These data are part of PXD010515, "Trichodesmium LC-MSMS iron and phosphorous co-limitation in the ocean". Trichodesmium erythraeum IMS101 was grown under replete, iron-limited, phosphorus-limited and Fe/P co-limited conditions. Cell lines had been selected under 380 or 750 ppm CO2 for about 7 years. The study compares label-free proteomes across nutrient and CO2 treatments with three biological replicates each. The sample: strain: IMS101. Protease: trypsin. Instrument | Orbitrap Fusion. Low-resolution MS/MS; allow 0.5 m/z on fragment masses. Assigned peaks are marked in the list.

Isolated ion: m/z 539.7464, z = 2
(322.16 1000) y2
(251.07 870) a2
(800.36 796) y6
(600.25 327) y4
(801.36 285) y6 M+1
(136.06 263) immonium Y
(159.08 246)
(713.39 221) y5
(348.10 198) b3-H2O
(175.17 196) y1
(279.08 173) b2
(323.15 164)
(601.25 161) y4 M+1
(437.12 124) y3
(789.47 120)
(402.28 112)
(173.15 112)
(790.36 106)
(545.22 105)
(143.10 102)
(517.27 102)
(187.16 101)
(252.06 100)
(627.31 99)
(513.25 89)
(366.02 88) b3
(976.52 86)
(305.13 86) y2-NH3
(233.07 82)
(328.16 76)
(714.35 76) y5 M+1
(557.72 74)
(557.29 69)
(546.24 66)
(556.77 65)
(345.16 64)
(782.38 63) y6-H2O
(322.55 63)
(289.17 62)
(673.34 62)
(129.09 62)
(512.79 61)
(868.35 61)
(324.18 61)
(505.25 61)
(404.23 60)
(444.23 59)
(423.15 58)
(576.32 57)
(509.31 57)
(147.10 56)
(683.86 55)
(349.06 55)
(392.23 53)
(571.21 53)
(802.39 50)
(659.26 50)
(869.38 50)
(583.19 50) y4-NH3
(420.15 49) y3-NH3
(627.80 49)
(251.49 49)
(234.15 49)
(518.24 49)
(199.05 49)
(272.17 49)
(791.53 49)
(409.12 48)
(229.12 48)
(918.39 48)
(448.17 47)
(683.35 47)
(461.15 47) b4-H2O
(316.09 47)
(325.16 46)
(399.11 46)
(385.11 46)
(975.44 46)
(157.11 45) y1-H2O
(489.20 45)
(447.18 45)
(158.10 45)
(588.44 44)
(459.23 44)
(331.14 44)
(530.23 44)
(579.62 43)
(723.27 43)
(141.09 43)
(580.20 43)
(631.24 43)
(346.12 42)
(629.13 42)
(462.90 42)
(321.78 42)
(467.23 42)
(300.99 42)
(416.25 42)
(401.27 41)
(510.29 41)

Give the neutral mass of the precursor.
With 1.00728 as the proton mass, (m/z − 1.00728) × 2 = 1077.478 Da.

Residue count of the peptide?
A total of 8 residues.

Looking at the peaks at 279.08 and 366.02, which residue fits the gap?
Subtraction gives 86.94, which matches the residue mass of serine (S) (87.03).

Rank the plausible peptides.
DYSLYDFR
Est. probability: 99%

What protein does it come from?
D-alanine--D-alanine ligase (Tery_2970, Q110E6), residues 292 to 299; it is shared, with other genes numbering 1.

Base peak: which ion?
The signal at m/z 322.16 corresponds to y2, namely the last 2 residues (FR), charge 1+.

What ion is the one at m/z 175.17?
Peak at m/z 175.17, assigned y1: the last residue (R), charge 1+.